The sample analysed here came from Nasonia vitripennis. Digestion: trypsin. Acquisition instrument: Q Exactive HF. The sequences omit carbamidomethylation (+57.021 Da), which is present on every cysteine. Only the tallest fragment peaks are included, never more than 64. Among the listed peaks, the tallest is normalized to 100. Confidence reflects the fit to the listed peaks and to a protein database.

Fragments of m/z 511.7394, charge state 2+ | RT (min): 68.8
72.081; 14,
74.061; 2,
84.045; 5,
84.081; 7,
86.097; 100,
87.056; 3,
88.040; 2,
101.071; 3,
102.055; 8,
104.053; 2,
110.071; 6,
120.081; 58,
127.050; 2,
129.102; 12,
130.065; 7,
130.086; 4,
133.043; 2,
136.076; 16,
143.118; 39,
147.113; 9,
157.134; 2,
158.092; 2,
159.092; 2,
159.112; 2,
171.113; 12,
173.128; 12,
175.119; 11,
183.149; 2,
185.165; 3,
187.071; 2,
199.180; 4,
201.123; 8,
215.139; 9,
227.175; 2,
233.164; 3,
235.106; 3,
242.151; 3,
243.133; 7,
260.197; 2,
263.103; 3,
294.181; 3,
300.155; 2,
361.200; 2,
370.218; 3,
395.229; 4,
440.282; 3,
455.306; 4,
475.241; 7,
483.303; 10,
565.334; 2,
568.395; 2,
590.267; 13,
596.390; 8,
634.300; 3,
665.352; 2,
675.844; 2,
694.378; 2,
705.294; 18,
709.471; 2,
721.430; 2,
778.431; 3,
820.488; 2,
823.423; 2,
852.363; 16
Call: GLFDDNWR
How sure: 0.99
Lower-ranked matches: none in contention
Precursor mass error: +2.4 ppm
Matched intensity: 57%
Bonds covered: 6 of 7
Protein: DAD domain-containing protein (A0A7M7M662)
Residues: 1804-1811
Neutral mass: 1021.464 Da
Residues whose order the peaks leave open: G1-L2
Peak identities: L/I immonium at 86.097, N immonium at 87.056, D immonium at 88.040, F immonium at 120.081, a2+ at 143.118, y1-NH3+ at 158.092, W immonium at 159.092, b2+ at 171.113, y1+ at 175.119, int(FD-CO) at 235.106, int(FD) at 263.103, y2+ at 361.200, y3+ at 475.241, y4+ at 590.267, y5+ at 705.294, y6+ at 852.363